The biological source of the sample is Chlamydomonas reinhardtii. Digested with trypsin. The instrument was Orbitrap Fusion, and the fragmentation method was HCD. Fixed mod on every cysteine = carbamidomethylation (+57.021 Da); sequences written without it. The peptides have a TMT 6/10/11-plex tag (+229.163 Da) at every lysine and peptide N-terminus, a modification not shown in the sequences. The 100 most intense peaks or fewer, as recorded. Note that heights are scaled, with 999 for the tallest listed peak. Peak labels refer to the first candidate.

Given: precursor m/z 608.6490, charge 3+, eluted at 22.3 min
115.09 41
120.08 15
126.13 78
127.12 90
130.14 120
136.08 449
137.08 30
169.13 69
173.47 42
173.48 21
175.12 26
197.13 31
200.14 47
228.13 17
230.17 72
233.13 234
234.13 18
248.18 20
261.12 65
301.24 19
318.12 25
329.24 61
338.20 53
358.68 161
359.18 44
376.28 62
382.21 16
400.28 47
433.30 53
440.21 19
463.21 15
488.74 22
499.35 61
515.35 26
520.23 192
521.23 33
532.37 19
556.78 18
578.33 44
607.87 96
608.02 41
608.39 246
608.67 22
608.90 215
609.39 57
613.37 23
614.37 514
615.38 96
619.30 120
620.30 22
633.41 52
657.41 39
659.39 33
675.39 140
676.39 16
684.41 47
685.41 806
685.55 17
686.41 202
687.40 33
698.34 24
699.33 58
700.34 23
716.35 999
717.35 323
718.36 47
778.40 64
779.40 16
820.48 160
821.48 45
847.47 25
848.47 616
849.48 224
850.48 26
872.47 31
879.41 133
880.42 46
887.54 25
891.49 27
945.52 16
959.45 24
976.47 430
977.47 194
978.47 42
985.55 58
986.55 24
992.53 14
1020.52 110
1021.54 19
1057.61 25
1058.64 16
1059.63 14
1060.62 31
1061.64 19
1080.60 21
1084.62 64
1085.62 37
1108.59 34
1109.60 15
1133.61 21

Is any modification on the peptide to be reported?
No modification to report.

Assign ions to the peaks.
- y1 +R, 175.12
- y3 +QC, 463.21
- y4 +G, 520.23
- y5 +V, 619.30
- y6 +P, 716.35
- y6²⁺, 358.68
- y7 +Y, 879.41
- y7²⁺, 440.21
- y8 +P, 976.47
- y8²⁺, 488.74
- b1 +V, 329.24
- b2 +A, 400.28
- b3 +V, 499.35
- b4 +D, 614.37
- b5 +A, 685.41
- b6 +Y, 848.47
- b7 +P, 945.52
- b8 +Y, 1108.59
- y2-NH3, 318.12
- y6-NH3, 699.33
- y8-NH3, 959.45
- a1, 301.24
- a5, 657.41
- a6, 820.48
- a8, 1080.60
- internal PV-CO, 169.13
- internal PV, 197.13
- internal YP-CO, 233.13
- internal YP, 261.12
- internal PVGQ, 382.21
- imm Y, 136.08
- cleaved tag, 230.17
- tag reporter, 126.13
- tag reporter, 127.12
- tag reporter, 130.14
- imm Y M+1, 137.08
- internal YP-CO M+1, 234.13
- y6²⁺ M+1, 359.18
- y4 M+1, 521.23
- b4 M+1, 615.38
- y5 M+1, 620.30
- b5 M+1, 686.41
- y6 M+1, 717.35
- y6 M+2, 718.36
- a6 M+1, 821.48
- b6 M+1, 849.48
- b6 M+2, 850.48
- y7 M+1, 880.42
- y8 M+1, 977.47
- y8 M+2, 978.47
- b8 M+1, 1109.60

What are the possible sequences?
  VAVDAYPYPVGQCR (prob. 0.99)